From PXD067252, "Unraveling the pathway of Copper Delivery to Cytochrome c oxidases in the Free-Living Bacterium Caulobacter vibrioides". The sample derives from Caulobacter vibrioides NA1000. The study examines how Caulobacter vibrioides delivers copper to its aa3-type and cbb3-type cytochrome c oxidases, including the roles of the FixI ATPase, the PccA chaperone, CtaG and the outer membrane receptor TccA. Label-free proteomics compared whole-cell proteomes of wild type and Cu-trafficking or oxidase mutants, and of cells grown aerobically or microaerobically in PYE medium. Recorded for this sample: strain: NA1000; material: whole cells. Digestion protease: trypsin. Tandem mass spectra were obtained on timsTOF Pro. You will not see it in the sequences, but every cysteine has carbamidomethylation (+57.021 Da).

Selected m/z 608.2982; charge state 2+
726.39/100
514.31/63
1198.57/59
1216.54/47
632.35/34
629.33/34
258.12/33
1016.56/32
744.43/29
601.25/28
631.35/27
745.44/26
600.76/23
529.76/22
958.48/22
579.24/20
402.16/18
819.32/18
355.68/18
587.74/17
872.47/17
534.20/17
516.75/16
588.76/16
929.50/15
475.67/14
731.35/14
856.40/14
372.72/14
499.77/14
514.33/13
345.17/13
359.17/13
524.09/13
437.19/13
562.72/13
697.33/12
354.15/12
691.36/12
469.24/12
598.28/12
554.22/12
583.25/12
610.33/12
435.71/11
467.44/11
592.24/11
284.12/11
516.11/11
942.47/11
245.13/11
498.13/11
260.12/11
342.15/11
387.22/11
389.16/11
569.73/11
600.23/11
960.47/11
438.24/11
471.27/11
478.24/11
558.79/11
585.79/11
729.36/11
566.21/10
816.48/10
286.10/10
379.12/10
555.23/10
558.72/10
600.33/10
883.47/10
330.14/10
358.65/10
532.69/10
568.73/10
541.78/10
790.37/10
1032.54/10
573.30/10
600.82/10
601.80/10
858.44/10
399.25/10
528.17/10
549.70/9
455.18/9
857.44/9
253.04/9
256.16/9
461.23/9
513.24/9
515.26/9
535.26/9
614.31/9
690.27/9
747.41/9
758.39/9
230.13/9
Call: WATMPDPNRK
Confidence in the match: 0.99
Formula: C53H82N16O15S; Calculated mass: 1214.5866 Da; Mass error: -3.9 ppm; Explained intensity: 19%; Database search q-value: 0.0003; From protein: DUF4350 domain-containing protein (CCNA_00600, A0A0H3C665); Organism: Caulobacter vibrioides
Fragment assignments: {"230.13": "a_2", "258.12": "b_2", "359.17": "b_3", "514.31": "y_4", "515.26": "y_9 2+", "629.33": "y_5", "726.39": "y_6", "857.44": "y_7", "858.44": "y_7 isotope", "958.48": "y_8"}